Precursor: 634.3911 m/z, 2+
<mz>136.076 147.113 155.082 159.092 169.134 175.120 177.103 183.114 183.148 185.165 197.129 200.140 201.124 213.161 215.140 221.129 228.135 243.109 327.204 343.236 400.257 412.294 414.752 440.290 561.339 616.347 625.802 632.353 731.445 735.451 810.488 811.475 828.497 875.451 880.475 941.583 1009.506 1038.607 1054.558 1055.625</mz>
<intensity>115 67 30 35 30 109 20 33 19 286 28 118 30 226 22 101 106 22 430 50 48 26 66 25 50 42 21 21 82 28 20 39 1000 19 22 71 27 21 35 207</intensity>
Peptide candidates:
#1 VINLPGISVTVR	firm
Monoisotopic mass: 1266.7660 Da; Mass error: +1.3 ppm; Share of listed intensity explained: 79%; Cleavages seen: 6 of 11; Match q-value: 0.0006
Peak identities: y8 828.497 | b3 327.204 | a2 185.165 | b2 213.161 | y10 1055.625 | int(IN-CO) 200.140 | y1 175.120 | int(IN) 228.135 | y7 731.445 | y9 941.583 | y8++ 414.752 | y5 561.339 | y8-NH3 811.475 | int(IS-H2O) 183.114 | int(PG) 155.082 | int(IS) 201.124 | a4 412.294 | b4 440.290 | y10-NH3 1038.607 | y8-H2O 810.488

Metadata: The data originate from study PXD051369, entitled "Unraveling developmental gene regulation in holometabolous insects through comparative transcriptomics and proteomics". The analysed material came from Bombyx mori. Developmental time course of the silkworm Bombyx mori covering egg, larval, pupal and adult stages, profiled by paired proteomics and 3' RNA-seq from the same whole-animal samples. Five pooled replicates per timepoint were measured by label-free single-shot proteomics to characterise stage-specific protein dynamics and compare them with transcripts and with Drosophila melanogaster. Conditions of this sample: material: whole animal; time: pupa, day 3 post-pupation; stage: pupa. The peptides result from digestion with trypsin. Acquisition details: instrument Orbitrap Exploris 480, fragmentation HCD.